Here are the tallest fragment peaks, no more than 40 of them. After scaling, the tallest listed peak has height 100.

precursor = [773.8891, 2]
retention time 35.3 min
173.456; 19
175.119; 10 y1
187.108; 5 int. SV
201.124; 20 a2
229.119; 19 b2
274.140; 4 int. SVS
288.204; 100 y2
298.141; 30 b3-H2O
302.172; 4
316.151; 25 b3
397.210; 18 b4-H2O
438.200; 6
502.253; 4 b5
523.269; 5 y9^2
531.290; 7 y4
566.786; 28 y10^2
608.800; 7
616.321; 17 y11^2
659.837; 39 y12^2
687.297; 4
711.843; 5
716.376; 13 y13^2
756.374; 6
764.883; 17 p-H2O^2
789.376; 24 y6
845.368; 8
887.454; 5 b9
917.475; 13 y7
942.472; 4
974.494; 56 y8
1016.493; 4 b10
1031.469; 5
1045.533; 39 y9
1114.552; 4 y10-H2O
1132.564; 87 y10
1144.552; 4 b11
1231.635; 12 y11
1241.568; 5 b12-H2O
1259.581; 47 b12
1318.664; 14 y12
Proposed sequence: DLSVSAGKEEQDIR
How sure: confident
Bonds covered: 13 of 13
Order not fixed by the main ion series: none

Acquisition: The sample was sourced from Mus musculus. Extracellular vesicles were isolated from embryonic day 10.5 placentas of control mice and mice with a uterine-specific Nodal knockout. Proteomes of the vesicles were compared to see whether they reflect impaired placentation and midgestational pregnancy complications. Recorded for this sample: material: placental extracellular vesicles; time: embryonic day 10.5; extract: size exclusion chromatography EVs, gel band. The digest was prepared with trypsin. Recorded on Orbitrap Fusion.